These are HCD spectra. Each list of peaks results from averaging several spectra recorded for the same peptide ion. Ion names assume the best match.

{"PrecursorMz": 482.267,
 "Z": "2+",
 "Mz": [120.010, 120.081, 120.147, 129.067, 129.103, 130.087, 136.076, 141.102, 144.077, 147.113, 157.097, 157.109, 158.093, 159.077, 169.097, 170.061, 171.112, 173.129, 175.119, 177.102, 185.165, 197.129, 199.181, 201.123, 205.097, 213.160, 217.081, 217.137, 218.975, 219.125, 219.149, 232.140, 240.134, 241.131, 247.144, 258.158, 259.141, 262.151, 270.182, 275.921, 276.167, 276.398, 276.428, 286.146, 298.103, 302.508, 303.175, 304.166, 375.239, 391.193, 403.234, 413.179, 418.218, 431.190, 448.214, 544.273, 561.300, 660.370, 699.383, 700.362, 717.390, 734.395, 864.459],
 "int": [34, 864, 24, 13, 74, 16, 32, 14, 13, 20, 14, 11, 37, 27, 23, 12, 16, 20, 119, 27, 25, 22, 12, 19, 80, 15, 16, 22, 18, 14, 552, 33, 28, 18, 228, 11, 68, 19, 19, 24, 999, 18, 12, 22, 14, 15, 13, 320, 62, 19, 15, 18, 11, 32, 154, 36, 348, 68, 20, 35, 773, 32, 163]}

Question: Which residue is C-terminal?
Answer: R, arginine.

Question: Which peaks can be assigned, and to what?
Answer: 175.119 -> y1 +R, 403.234 -> y3 +VE, 717.390 -> y7, 247.144 -> b2 +FV, 304.166 -> b3 +G, 448.214 -> b5 +GS, 561.300 -> b6 +L, 660.370 -> b7 +V, 157.109 -> y1-H2O, 158.093 -> y1-NH3, 286.146 -> y2-H2O, 699.383 -> y7-H2O, 700.362 -> y7-NH3, 219.149 -> a2, 276.167 -> a3, 129.103 -> int. VG-CO, 157.097 -> int. VG, 173.129 -> int. SL-CO, 185.165 -> int. LV-CO, 201.123 -> int. SL, 213.160 -> int. LV, 120.081 -> F immonium

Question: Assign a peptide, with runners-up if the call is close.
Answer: FVGGSLVER
Probability: 0.98

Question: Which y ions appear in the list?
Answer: y1, y3 and y7.

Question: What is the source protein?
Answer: 3-deoxy-D-manno-octulosonic acid transferase (waaA, P0AC75), residues 323 to 331.

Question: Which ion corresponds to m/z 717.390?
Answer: The ion observed at m/z 717.390 is y7. It represents the last 7 residues (GGSLVER), charge 1+.